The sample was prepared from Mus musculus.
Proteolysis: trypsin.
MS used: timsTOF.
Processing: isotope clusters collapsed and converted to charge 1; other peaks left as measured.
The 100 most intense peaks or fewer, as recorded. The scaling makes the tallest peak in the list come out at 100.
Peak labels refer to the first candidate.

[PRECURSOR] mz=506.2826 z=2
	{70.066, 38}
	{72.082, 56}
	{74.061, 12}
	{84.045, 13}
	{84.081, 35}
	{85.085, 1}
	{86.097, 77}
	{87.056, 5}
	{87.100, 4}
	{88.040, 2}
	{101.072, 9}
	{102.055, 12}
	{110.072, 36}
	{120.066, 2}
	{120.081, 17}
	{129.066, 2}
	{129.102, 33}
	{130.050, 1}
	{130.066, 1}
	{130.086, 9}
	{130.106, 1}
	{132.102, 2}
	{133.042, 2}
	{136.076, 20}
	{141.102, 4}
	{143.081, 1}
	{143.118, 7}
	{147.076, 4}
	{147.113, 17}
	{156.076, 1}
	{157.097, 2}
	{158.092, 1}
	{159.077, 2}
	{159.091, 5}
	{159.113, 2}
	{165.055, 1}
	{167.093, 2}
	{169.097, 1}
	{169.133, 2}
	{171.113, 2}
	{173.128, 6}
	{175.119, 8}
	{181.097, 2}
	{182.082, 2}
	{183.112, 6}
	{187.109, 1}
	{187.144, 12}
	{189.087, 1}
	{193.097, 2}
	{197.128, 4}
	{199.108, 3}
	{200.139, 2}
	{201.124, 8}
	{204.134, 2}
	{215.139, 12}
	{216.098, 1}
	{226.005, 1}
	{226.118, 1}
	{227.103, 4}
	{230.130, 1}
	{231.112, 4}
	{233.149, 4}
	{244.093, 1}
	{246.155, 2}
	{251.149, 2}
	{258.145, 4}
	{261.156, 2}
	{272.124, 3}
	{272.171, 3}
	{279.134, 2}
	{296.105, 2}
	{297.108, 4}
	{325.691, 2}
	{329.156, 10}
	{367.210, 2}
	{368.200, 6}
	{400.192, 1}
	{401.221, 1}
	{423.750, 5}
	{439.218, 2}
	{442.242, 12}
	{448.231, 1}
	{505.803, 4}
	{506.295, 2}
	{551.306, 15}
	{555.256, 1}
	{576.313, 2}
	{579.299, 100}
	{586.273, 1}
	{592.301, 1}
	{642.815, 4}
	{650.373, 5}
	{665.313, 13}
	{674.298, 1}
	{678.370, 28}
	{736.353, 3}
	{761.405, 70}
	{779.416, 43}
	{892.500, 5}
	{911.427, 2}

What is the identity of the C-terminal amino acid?
That is threonine (T).

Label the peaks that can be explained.
V immonium at 72.082, T immonium at 74.061, L/I immonium at 86.097, L/I immonium iso1 at 87.100, D immonium at 88.040, y(1)-H2O at 102.055, H immonium at 110.072, y(1) at 120.066, VT-CO internal at 173.128, VT-H2O internal at 183.112, VT internal at 201.124, y(2)-H2O at 215.139, y(2) at 233.149, LH internal at 251.149, b(3) at 329.156, b(4) at 442.242, a(5) at 551.306, b(5) at 579.299, a(6) at 650.373, b(6) at 678.370, b(7)-H2O at 761.405, b(7) at 779.416, b(8) at 892.500

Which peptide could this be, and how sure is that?
RGDLHVTLT - 98%